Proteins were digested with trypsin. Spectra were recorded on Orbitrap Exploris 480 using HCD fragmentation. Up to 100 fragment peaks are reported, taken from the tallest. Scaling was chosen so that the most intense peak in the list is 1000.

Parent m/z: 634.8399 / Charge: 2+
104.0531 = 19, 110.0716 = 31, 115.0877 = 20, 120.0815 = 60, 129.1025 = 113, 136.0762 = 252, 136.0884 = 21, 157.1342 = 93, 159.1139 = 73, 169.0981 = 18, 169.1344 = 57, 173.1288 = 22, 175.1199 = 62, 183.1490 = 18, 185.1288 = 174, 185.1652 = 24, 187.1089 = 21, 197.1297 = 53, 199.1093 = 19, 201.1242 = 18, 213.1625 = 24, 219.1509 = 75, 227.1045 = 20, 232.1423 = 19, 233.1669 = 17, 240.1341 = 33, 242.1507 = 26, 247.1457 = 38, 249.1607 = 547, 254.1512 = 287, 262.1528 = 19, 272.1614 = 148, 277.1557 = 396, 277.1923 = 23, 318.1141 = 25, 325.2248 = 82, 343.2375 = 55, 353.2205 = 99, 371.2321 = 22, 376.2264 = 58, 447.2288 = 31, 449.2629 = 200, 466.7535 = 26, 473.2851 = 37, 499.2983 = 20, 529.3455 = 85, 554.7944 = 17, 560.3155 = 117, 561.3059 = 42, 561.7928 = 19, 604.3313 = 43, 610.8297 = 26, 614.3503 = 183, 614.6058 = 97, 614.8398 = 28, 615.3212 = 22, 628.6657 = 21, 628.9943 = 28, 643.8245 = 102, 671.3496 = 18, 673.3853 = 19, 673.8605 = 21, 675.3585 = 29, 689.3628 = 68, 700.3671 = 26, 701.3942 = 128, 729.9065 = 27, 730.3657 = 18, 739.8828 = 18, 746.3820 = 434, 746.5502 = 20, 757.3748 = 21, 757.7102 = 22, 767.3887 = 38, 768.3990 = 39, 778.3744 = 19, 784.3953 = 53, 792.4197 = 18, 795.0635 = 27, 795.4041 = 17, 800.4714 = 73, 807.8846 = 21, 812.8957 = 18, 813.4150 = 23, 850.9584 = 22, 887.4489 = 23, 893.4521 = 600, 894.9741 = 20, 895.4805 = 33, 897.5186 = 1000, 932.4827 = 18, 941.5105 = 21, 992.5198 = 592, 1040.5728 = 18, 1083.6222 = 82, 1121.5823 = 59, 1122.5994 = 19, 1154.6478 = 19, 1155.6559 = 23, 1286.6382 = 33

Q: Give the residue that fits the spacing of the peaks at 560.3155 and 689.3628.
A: Peak-to-peak difference 129.0473; matches glutamate (E), residue mass 129.0426.

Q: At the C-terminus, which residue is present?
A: Serine [S].

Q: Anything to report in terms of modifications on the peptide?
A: No reportable modification.

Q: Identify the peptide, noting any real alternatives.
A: YIVFGEGQIRS
Est. probability: 0.99

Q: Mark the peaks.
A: y2 +RS (262.15) | y5 +GQI (560.32) | y6 +E (689.36) | y7 +G (746.38) | y8 +F (893.45) | y8^2+ (447.23) | y9 +V (992.52) | b2 +YI (277.16) | b3 +V (376.23) | y6-H2O (671.35) | a2 (249.16) | immonium F (120.08) | immonium Y (136.08)
Probably mixed in: IASVPVGDALIGR [z=2] - y1 (175.12) | b2 (185.13) | y2 (232.14) | b3 (272.16) | b4 (371.23) | y5 (529.35) | y7 (701.39) | y9 (897.52) | y11 (1083.62)